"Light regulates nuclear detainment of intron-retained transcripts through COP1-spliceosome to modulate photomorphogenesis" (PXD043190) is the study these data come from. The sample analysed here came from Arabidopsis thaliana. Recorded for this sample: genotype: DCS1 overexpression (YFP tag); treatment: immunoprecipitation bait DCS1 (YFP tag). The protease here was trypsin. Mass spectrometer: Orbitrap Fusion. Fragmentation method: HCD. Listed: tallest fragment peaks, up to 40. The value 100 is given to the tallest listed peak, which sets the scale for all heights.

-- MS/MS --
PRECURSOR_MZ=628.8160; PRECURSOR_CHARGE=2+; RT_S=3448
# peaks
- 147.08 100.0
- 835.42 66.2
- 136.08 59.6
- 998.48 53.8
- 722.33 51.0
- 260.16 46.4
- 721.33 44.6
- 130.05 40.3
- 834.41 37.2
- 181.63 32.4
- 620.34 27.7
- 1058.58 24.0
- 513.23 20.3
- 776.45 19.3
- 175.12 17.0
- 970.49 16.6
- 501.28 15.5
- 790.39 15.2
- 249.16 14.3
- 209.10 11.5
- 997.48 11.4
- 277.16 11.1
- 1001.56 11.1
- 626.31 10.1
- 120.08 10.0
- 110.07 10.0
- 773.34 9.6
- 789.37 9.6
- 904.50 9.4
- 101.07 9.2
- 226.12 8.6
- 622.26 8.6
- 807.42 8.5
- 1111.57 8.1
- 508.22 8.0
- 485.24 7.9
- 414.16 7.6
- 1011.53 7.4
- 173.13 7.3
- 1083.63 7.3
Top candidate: AHPSDNVLYIQ
Conf.: 0.99
Mods: none; Chemical formula: C56H85N15O18; Matched intensity: 48%; Bonds covered: 7 of 10; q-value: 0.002
Fragment annotation: 147.08 -> y(1); 260.16 -> y(2); 209.10 -> b(2); 508.22 -> b(5); 622.26 -> b(6); 721.33 -> b(7); 834.41 -> b(8); 997.48 -> b(9); 130.05 -> y(1)-17; 249.16 -> internal LY-28; 277.16 -> internal LY; 513.23 -> internal PSDNV; 101.07 -> Q immonium; 110.07 -> H immonium; 136.08 -> Y immonium